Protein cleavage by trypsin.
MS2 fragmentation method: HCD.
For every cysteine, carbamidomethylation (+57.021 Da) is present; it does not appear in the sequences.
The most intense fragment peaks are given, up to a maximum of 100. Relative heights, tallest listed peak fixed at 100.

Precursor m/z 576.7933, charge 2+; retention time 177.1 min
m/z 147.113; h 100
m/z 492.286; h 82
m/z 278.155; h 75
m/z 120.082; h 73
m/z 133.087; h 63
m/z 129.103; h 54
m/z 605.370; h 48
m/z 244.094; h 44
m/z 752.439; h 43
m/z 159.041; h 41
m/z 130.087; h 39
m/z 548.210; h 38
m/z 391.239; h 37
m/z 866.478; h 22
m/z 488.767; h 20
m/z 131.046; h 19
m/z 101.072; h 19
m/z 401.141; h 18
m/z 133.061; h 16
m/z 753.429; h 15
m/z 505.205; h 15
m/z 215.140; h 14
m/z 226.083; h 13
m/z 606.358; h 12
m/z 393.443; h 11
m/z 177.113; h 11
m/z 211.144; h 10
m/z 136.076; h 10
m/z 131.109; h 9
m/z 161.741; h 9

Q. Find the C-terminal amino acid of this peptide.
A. Lysine, written K.

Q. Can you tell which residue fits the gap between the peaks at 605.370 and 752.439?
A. Spacing 147.069 -> phenylalanine (F), residue mass 147.068.

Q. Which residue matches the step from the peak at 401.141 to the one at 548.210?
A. The gap is 147.069, which matches phenylalanine (F), residue mass 147.068.

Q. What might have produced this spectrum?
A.
  (carb)-DQNFLTLMK, secure, 99%

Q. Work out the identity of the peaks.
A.
  147.113 y1
  492.286 y4
  278.155 y2
  120.082 immonium F
  129.103 y1-H2O
  605.370 y5
  752.439 y6
  159.041 b1
  130.087 y1-NH3
  548.210 b4
  391.239 y3
  866.478 y7
  488.767 y8-H2O^2+
  131.046 a1
  101.072 immonium Q
  401.141 b3
  215.140 internal-LT

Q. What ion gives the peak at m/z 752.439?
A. m/z 752.439 is identified as y6, representing the last 6 residues (FLTLMK), charge 1+.